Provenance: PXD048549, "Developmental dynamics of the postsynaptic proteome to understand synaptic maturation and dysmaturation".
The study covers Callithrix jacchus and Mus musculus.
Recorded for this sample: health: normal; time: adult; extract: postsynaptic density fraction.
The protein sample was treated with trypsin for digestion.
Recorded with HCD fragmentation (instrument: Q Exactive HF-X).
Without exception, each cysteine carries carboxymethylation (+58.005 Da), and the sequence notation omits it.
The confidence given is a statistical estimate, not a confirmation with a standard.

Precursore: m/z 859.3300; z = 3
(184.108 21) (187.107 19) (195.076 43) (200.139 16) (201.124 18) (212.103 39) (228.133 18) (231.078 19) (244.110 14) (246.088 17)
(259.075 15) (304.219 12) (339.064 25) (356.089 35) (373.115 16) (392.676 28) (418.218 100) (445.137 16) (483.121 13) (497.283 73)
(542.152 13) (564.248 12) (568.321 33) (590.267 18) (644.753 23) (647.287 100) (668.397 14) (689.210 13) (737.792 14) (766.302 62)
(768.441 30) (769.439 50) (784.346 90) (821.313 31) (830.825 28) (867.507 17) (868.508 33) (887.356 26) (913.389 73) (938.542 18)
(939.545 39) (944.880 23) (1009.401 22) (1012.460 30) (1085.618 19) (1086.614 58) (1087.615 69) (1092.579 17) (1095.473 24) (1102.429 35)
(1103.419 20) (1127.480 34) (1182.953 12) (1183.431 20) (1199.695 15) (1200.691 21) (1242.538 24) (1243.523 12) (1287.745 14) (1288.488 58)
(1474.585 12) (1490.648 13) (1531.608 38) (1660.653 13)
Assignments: 184.108: a2 | 195.076: b2-NH3 | 212.103: b2 | 231.078: PC-CO internal | 259.075: PC internal | 356.089: b3-NH3 | 373.115: b3 | 392.676: y7^2+ | 418.218: y3 | 445.137: PCGE internal | 542.152: b5-NH3 | 564.248: y10^2+ | 590.267: y5 | 644.753: y11^2+ | 647.287: y6 | 689.210: PCGEED internal | 737.792: y12^2+ | 766.302: y13^2+ | 784.346: y7 | 821.313: y21^3+ | 830.825: y14^2+ | 913.389: y8 | 944.880: y16^2+ | 1009.401: y17^2+ | 1012.460: y9 | 1102.429: y19^2+ | 1127.480: y10 | 1288.488: b11 | 1474.585: y12 | 1531.608: y13 | 1660.653: y14
Top candidate: NPCGEEDLEGWCDVEHGGDGWR (confident)
PTMs: only the fixed ones
Molecular formula: C106H146N30O42S2
Matched intensity: 57%
Protein match: F-box protein 2 (FBXO2, A0A8I3WAY8)
Precursor neutral mass: 2574.968 Da
Order taken from the database: G4-E5, D7-L8, G18-D19, G20-R22
Probably co-isolated: SSGPTSLFAVTVAPPGAR, 2+, precursor 857.96. Ions: 497.283: y5 | 568.321: y6 | 867.507: y9 | 938.542: y10